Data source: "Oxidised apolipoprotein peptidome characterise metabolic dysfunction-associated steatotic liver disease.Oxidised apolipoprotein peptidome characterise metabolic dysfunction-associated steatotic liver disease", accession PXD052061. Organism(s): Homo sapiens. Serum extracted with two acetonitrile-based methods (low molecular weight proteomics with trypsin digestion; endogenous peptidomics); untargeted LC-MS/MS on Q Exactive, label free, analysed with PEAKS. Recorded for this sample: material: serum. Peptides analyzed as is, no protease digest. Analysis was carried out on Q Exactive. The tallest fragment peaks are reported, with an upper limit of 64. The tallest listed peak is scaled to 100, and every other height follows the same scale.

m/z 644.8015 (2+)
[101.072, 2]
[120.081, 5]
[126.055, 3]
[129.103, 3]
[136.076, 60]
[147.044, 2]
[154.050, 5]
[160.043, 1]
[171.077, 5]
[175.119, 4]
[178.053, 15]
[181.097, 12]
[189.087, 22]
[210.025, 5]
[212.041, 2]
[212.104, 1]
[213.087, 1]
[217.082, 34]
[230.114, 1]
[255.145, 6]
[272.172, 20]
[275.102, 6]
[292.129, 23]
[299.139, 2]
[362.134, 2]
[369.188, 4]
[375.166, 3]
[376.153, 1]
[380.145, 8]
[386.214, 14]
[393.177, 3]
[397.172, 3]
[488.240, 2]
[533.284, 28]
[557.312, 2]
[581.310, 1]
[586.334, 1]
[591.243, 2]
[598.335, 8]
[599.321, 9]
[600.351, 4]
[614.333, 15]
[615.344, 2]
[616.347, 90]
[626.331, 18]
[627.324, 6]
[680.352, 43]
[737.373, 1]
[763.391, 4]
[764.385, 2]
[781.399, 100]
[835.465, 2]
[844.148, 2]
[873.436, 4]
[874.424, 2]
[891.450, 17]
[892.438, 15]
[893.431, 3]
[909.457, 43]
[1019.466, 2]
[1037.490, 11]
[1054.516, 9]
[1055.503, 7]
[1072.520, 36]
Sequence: SEYQTFFNPR
Est. probability: 0.99
Formula: C59H81N15O18 | Error: +0.0 ppm | Explained intensity: 67% | Backbone bonds with an ion: 8 of 9 | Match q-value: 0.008 | Organism: Homo sapiens
Labelled peaks:
[101.072, 2] <immonium Q>
[120.081, 5] <immonium F>
[126.055, 3] <unassigned>
[129.103, 3] <unassigned>
[136.076, 60] <immonium Y>
[147.044, 2] <unassigned>
[154.050, 5] <unassigned>
[160.043, 1] <unassigned>
[171.077, 5] <unassigned>
[175.119, 4] <y1>
[178.053, 15] <unassigned>
[181.097, 12] <unassigned>
[189.087, 22] <a2>
[210.025, 5] <unassigned>
[212.041, 2] <unassigned>
[212.104, 1] <int. NP>
[213.087, 1] <unassigned>
[217.082, 34] <b2>
[230.114, 1] <int. QT>
[255.145, 6] <y2-NH3>
[272.172, 20] <y2>
[275.102, 6] <unassigned>
[292.129, 23] <int. YQ>
[299.139, 2] <unassigned>
[362.134, 2] <b3-H2O>
[369.188, 4] <y3-NH3>
[375.166, 3] <int. YQT-H2O>
[376.153, 1] <unassigned>
[380.145, 8] <b3>
[386.214, 14] <y3>
[393.177, 3] <int. YQT>
[397.172, 3] <unassigned>
[488.240, 2] <unassigned>
[533.284, 28] <y4>
[557.312, 2] <unassigned>
[581.310, 1] <unassigned>
[586.334, 1] <unassigned>
[591.243, 2] <b5-H2O>
[598.335, 8] <unassigned>
[599.321, 9] <unassigned>
[600.351, 4] <unassigned>
[614.333, 15] <unassigned>
[615.344, 2] <unassigned>
[616.347, 90] <unassigned>
[626.331, 18] <unassigned>
[627.324, 6] <unassigned>
[680.352, 43] <y5>
[737.373, 1] <unassigned>
[763.391, 4] <y6-H2O>
[764.385, 2] <unassigned>
[781.399, 100] <y6>
[835.465, 2] <unassigned>
[844.148, 2] <unassigned>
[873.436, 4] <unassigned>
[874.424, 2] <unassigned>
[891.450, 17] <y7-H2O>
[892.438, 15] <y7-NH3>
[893.431, 3] <unassigned>
[909.457, 43] <y7>
[1019.466, 2] <unassigned>
[1037.490, 11] <unassigned>
[1054.516, 9] <y8-H2O>
[1055.503, 7] <y8-NH3>
[1072.520, 36] <y8>